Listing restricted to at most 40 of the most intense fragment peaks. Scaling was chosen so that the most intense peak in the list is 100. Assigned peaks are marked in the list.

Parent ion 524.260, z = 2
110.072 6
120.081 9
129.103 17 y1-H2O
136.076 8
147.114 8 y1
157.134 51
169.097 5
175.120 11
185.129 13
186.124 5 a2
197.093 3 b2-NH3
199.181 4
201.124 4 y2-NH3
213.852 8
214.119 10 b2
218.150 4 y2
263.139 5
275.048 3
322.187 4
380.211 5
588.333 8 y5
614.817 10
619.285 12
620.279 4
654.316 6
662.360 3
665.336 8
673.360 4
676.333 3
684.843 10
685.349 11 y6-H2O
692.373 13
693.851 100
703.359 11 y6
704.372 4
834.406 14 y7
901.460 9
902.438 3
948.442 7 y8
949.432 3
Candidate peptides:
#1 VNMDLEQAK	firm
Calculated mass: 1046.5066 Da; Matched intensity: 24%; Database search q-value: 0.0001; Protein match: Proteasome subunit beta (psmb13a, Q1LWY1); Order not shown by the fragments: L5-Q7

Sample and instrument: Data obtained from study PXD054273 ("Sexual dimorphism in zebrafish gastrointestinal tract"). Origin (species): Danio rerio. Proteolysis: trypsin. Recorded with HCD fragmentation (instrument: Q Exactive HF).